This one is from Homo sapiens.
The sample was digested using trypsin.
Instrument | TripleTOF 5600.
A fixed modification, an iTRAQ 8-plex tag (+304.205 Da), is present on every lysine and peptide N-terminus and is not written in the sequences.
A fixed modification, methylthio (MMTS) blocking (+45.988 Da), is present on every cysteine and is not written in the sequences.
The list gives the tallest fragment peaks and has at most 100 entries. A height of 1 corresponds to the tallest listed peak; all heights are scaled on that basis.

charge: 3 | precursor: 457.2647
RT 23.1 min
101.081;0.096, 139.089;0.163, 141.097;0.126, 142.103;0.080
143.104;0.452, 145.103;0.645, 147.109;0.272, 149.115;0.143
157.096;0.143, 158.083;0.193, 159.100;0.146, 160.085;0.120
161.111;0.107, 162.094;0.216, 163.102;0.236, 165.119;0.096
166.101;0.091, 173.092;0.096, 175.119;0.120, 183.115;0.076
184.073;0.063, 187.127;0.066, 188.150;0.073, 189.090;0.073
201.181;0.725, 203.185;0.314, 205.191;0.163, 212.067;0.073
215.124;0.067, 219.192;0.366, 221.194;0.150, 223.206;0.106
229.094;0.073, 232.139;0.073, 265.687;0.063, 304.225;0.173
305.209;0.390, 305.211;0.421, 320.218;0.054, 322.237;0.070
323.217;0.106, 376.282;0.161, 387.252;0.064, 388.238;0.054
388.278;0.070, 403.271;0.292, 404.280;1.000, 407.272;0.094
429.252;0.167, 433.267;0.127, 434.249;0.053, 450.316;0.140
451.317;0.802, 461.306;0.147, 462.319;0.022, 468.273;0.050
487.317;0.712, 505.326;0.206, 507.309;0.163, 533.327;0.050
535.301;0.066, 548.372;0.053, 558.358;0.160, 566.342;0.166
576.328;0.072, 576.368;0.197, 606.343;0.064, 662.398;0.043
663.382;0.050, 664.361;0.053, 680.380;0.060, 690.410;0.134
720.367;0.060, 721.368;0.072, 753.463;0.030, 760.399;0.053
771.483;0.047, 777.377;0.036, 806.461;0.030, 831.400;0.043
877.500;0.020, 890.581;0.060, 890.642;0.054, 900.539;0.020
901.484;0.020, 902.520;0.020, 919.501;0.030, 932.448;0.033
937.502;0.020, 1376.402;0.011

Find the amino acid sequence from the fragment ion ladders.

A precursor at m/z 457.2647 with charge 3+ means a neutral mass of 1368.772 Da.

y series | from C-terminus | start H2O + H+ (19.018):
y1 451.317: +432.299 = K(+304.21)
y2 566.342: +115.025 = D
y3 680.380: +114.038 = N
Between the last y ion and the whole peptide (MH+): 689.40 = a stretch of undetermined residues

Here is the b series, read from the N-terminus and starting from a proton (1.007):
b1 404.280: +403.273 = V with the terminal +304.21
b2 505.326: +101.046 = T
b3 576.368: +71.042 = A
b4 690.410: +114.042 = N
Final b -> MH+ less water: 661.36 = a stretch of undetermined residues

The matching peptide is VTANNDK; 1368.782 Da is its calculated mass.

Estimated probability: 90%
Marked peaks: 404.280 = b1, 451.317 = y1, 487.317 = b2-H2O, 305.211 = whole tag, 505.326 = b2, 576.368 = b3, 566.342 = y2, 376.282 = a1, 558.358 = b3-H2O, 690.410 = b4, 680.380 = y3, 548.372 = a3